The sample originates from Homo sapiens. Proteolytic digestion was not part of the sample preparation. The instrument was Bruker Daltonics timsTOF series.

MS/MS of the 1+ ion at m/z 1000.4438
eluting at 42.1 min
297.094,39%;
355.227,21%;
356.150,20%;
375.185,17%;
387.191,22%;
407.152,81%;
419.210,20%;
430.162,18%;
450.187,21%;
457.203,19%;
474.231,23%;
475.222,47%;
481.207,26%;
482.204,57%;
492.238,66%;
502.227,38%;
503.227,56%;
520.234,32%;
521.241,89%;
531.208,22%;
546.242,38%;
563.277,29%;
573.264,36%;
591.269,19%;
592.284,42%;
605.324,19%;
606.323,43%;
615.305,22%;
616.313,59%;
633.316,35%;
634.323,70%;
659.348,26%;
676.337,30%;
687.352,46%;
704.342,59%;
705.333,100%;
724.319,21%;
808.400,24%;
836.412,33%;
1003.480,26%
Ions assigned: 297.094 y2+ +MM(+15.99) | 481.207 y4+ +IA | 407.152 b4+ | 520.234 b5+ +I | 633.316 b6+ +I | 704.342 b7+ +A | 502.227 b5-H2O+ | 615.305 b6-H2O+ | 492.238 a5+ | 605.324 a6+ | 355.227 internal GIIA
Rank 1: SFDGIIAMM(+15.99)
Assignment confidence: more likely than not
Lower-ranked matches: SFDGIIAM(+15.99)M (less likely)
Protein: Transcription elongation factor SPT4 (SUPT4H1, P63272); Organism: Homo sapiens